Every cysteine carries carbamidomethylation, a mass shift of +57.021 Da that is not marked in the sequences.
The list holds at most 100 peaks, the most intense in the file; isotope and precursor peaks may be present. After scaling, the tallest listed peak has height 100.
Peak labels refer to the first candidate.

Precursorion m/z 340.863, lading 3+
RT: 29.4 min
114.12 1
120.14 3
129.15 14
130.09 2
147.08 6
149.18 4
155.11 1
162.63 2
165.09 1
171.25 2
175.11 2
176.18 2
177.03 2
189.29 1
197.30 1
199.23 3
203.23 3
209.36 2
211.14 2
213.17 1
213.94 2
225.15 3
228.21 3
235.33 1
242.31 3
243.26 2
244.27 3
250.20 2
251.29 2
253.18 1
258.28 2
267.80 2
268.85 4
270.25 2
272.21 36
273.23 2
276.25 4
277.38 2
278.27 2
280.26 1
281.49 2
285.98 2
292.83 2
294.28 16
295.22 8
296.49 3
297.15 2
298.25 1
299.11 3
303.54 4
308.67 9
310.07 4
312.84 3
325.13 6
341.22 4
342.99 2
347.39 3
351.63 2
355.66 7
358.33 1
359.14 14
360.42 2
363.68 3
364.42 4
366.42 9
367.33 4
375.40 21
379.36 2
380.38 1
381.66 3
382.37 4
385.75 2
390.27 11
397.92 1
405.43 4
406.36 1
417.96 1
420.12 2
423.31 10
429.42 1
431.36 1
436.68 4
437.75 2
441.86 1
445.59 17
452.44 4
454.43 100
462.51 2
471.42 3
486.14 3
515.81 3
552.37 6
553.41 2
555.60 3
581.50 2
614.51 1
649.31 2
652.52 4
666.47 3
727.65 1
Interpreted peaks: imm(F) = 120.14; y1-H2O = 129.15; b2 = 242.31; y2 = 294.28; y6^2 = 390.27; y3 = 423.31; y7-H2O^2 = 445.59; y7^2 = 454.43; y4 = 552.37; y4 iso1 = 553.41; y5 = 666.47
Ranking:
1) IKINEEFK | 99%
PTMs: none | Theoretical neutral mass: 1019.5651 Da | Explained intensity: 38% | Backbone bonds with an ion: 6 of 7 | Observed mass: 1019.567 Da | Order not fixed by the main ion series: F7-K8

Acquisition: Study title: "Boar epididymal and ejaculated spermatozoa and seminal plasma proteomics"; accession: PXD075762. The sample material stems from Sus scrofa domesticus. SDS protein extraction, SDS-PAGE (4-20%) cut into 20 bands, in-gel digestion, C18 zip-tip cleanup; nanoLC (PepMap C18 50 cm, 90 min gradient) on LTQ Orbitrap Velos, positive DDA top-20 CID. Sample details: strain: Pietrain; material: epididymal spermatozoa; health: mature fertile; fraction: gel band 18; extract: SDS extraction, SDS-PAGE in-gel tryptic digest. Protein cleavage by trypsin. Instrument = LTQ Orbitrap Velos; fragmentation = CID. Fragments were measured at unit resolution, so match them within 0.5 m/z.